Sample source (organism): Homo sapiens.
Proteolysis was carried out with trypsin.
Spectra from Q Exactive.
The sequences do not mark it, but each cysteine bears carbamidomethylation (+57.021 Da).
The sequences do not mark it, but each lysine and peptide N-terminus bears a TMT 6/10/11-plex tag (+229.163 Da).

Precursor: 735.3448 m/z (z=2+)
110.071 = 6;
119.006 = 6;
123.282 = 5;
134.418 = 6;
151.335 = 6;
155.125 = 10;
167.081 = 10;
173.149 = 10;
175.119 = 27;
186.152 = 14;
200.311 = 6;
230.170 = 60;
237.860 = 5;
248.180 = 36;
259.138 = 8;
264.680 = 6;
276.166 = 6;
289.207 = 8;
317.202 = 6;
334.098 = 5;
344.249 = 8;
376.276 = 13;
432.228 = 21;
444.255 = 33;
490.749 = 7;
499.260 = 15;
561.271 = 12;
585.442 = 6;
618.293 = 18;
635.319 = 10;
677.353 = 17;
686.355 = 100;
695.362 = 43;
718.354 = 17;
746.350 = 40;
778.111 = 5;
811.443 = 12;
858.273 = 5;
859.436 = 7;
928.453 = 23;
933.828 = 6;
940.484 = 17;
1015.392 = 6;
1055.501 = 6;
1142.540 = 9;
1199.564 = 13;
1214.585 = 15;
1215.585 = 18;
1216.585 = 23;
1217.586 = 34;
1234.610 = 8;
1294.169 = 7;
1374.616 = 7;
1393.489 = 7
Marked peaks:
mz,ion
175.119,y1 +R
276.166,y2 +T
444.255,y4 +PA
317.202,b1 +S
432.228,b2 +D
561.271,b3 +E
618.293,b4 +G
746.350,b5 +Q
859.436,b6 +L
259.138,y2-NH3
811.443,y8-H3PO4
940.484,y9-H3PO4
1055.501,y10-H3PO4
928.453,b7-H3PO4
289.207,a1
718.354,a5
686.355,prec-H3PO4++
230.170,cleaved tag
Likeliest peptide: SDEGQLS[Phospho]PATR
Reliability: secure, 99%
Other candidates: -
Modified residues: phosphorylation on S7 | Monoisotopic mass: 1468.6762 Da | Intensity explained: 51% | Source protein: Plectin (PLEC, Q15149) | Precursor neutral mass: 1468.675 Da | Order not shown by the fragments: P8-A9